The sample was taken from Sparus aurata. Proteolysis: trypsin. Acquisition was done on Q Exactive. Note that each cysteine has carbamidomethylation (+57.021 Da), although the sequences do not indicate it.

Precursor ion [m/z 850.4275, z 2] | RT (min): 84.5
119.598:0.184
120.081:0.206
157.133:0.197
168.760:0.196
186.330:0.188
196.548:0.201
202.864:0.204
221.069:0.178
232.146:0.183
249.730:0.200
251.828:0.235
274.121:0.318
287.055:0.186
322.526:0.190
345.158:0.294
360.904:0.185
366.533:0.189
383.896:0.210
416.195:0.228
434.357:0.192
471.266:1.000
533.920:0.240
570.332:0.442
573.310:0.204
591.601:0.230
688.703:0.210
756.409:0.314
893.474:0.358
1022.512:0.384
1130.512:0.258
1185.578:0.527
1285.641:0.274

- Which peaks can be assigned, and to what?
  y4	471.266
y5 +V	570.332
y6 +W	756.409
y7 +H	893.474
y8 +E	1022.512
y9 +Y	1185.578
b3 +ALC	345.158
b4 +A	416.195
b9	1130.512
a2	157.133
internal-LC	274.121

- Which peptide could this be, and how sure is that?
  * ALCAVYEHWVPQAR 0.90

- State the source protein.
  UDP-glucose 6-dehydrogenase (UGDH, A0A671TG35), residues 194 to 207.

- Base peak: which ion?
  It is y4 at m/z 471.266: the last 4 residues (PQAR), charge 1+.